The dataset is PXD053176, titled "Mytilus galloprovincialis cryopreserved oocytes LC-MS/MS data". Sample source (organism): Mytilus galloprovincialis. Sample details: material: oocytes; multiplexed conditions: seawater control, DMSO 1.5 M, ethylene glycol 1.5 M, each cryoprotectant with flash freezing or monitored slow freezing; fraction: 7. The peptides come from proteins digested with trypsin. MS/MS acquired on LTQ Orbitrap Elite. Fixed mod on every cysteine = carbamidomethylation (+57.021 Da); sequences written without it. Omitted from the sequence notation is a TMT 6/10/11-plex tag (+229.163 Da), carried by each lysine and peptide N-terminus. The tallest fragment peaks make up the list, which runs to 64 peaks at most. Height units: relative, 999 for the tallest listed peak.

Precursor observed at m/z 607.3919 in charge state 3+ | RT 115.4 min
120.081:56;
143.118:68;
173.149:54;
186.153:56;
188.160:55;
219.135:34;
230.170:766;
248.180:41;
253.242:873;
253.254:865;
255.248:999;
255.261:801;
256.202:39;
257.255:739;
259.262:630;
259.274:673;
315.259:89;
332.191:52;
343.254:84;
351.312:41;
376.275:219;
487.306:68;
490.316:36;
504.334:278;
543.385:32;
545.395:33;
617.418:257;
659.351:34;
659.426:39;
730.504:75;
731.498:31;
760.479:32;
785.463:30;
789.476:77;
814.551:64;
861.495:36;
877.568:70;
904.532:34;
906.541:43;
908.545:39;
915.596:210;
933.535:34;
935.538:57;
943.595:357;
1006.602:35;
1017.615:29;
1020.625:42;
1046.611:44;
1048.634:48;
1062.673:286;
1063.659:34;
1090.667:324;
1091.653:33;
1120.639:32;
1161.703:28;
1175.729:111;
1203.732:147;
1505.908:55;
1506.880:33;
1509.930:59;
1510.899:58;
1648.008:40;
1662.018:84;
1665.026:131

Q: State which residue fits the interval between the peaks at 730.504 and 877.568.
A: Gap 147.064: phenylalanine (F), residue mass 147.068.

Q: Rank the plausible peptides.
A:
1. LKNEFLIQK [0.99]

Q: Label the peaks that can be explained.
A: 120.081 imm. F, 230.170 intact tag, 315.259 a1, 343.254 b1, 376.275 y1, 487.306 y2-NH3, 504.334 y2, 617.418 y3, 730.504 y4, 814.551 b3, 877.568 y5, 915.596 a4, 943.595 b4, 1006.602 y6, 1062.673 a5, 1090.667 b5, 1120.639 y7, 1203.732 b6

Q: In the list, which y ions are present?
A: y1, y2, y3, y4, y5, y6 and y7.